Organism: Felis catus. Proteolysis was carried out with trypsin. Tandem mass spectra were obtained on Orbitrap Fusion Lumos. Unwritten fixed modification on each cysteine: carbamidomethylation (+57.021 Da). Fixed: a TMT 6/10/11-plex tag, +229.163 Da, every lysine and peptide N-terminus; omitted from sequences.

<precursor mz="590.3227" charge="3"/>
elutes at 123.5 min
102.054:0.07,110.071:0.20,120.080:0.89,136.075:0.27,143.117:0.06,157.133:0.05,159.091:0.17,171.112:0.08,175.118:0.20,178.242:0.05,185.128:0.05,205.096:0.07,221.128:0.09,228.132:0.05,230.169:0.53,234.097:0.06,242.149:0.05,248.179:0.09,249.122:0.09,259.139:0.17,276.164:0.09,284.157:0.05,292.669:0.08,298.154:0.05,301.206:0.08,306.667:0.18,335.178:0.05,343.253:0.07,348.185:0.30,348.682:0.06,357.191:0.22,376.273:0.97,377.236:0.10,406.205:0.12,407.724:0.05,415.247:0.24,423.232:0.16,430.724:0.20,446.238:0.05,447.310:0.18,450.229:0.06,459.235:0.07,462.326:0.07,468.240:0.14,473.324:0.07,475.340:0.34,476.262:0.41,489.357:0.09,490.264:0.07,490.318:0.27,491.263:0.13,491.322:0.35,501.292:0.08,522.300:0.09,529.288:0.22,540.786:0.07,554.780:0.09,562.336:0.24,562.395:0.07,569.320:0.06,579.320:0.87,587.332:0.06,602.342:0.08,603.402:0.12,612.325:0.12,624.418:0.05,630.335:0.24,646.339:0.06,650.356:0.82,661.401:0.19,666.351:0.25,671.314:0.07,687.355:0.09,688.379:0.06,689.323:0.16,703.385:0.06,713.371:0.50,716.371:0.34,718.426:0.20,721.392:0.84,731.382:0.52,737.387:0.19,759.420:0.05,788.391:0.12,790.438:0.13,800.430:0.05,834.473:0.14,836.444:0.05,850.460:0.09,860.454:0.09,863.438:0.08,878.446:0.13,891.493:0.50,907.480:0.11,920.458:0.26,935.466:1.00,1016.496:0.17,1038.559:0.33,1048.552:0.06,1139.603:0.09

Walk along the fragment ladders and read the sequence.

Given a precursor m/z of 590.3227 and a charge of 3+, the neutral mass equals 1767.946 Da.

y ladder, starting at 19.018 for water plus a proton, read from the C-terminus:
y1 175.118: +156.100 = R
y2 276.164: +101.046 = T
y3 423.232: +147.068 = F
y4 522.300: +99.068 = V
y5 579.320: +57.020 = G
y6 650.356: +71.036 = A
y7 721.392: +71.036 = A
y8 834.473: +113.081 = L/I
y9 891.493: +57.020 = G
y10 1038.559: +147.066 = F
y11 1139.603: +101.044 = T
Step from the final y ion to the whole peptide (MH+): 629.35 = an open gap

With a proton (1.007) as the starting point, the b ladder from the N-terminus reads:
b1 301.206: +300.199 = A with the terminal +229.16
b2 415.247: +114.041 = N
b3 529.288: +114.041 = N
b4 630.335: +101.047 = T
b5 731.382: +101.047 = T
b6 878.446: +147.064 = F
b7 935.466: +57.020 = G
b8 1048.552: +113.086 = L/I

Assigned peptide ANNTTFGLAAGVFTR, theoretical mass 1767.947 Da. These steps cannot tell L from I.

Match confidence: confident, 99%
Fragment matches:
imm(F) 120.080
internal-GL-CO 143.117
internal-LA-CO 157.133
internal-GL 171.112
y1 175.118
internal-LA 185.128
internal-FG 205.096
internal-TF-CO 221.128
internal-AGV 228.132
intact tag 230.169
internal-GLA 242.149
internal-TF 249.122
y2-NH3 259.139
y2 276.164
b1 301.206
y3-NH3 406.205
b2 415.247
y3 423.232
a3 501.292
y4 522.300
b3 529.288
y5 579.320
a4 602.342
b4-H2O 612.325
b4 630.335
y6 650.356
y7-H2O 703.385
b5-H2O 713.371
y7 721.392
b5 731.382
y8 834.473
a6 850.460
b6 878.446
y9 891.493
a7 907.480
b7 935.466
y10 1038.559
b8 1048.552
y11 1139.603